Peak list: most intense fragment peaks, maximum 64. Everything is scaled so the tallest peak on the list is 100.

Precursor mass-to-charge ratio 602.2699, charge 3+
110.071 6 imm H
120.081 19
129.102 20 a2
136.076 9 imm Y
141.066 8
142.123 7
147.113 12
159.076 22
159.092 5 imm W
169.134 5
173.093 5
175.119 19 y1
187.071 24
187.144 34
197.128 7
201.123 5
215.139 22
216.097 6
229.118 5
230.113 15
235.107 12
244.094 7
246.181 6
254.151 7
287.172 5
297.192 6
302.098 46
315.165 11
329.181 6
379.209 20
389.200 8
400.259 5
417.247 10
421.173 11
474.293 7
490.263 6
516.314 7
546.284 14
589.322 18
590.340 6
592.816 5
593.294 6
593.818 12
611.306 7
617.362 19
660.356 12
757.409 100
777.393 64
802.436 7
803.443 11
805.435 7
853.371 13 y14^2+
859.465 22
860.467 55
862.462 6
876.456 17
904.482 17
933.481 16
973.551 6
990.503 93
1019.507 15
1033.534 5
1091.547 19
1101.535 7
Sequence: VGDDSAYHWYELGHR
Confidence in the match: 0.60
Measured neutral mass: 1803.788 Da
Likely co-fragmented peptide: LTGGVC(+57.02)TVLER, charge 2, m/z 602.82; its peaks: 215.14 (b2) | 329.18 (b4) | 417.25 (y3) | 516.31 (y4) | 617.36 (y5) | 777.39 (y6) | 876.46 (y7) | 933.48 (y8) | 990.50 (y9) | 1091.55 (y10)

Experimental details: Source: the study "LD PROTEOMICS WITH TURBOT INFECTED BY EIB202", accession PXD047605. Species of origin: Scophthalmus maximus. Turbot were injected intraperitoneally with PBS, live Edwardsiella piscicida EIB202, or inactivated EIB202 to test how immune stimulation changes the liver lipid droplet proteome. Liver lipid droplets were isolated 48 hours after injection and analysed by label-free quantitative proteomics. Sample details: material: liver lipid droplets; time: 48 hours post-injection; treatment: PBS injection (control). The enzyme used for digestion was trypsin. Peptides were fragmented with HCD and the spectra were recorded on Q Exactive HF.